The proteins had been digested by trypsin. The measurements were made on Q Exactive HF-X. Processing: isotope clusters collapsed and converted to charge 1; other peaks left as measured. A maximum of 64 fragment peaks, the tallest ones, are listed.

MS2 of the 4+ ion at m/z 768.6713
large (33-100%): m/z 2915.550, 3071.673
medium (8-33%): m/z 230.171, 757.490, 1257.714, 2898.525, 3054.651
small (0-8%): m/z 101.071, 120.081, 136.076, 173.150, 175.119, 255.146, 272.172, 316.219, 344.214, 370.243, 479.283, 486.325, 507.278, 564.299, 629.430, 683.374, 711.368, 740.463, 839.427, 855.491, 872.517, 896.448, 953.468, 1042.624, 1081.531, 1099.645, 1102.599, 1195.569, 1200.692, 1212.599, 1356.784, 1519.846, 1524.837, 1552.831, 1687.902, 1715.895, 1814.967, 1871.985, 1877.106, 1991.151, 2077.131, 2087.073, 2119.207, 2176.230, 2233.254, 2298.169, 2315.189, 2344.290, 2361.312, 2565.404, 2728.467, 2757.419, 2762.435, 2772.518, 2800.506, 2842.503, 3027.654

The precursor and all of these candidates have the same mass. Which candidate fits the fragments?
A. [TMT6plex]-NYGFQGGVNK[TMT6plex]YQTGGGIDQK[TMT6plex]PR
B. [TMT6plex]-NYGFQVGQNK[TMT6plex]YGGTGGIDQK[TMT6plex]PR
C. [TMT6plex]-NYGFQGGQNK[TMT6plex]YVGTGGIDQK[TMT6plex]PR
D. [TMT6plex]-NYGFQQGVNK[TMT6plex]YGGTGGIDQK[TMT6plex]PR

C: [TMT6plex]-NYGFQGGQNK[TMT6plex]YVGTGGIDQK[TMT6plex]PR. The b and y ions that match come to 25 for A, 24 for B, 35 for C and 23 for D.

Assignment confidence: 99%
Identified fragments: 175.119 = y(1), 272.172 = y(2), 629.430 = y(3), 757.490 = y(4), 872.517 = y(5), 1042.624 = y(7), 1099.645 = y(8), 1200.692 = y(9), 1257.714 = y(10), 1356.784 = y(11), 1519.846 = y(12), 1877.106 = y(13), 1991.151 = y(14), 2119.207 = y(15), 2176.230 = y(16), 2233.254 = y(17), 2361.312 = y(18), 2565.404 = y(20), 2728.467 = y(21), 344.214 = b(1), 507.278 = b(2), 564.299 = b(3), 711.368 = b(4), 839.427 = b(5), 896.448 = b(6), 953.468 = b(7), 1081.531 = b(8), 1195.569 = b(9), 1552.831 = b(10), 1715.895 = b(11), 1814.967 = b(12), 1871.985 = b(13), 2087.073 = b(16), 2315.189 = b(18), 2800.506 = b(20), 255.146 = y(2)-NH3, 740.463 = y(4)-NH3, 855.491 = y(5)-NH3, 2344.290 = y(18)-NH3, 2298.169 = b(18)-NH3, 316.219 = a(1), 479.283 = a(2), 683.374 = a(4), 1524.837 = a(10), 1687.902 = a(11), 2772.518 = a(20), 3071.673 = prec, 486.325 = internal-QK[TMT6plex], 101.071 = imm. Q, 120.081 = imm. F, 136.076 = imm. Y, 230.171 = cleaved tag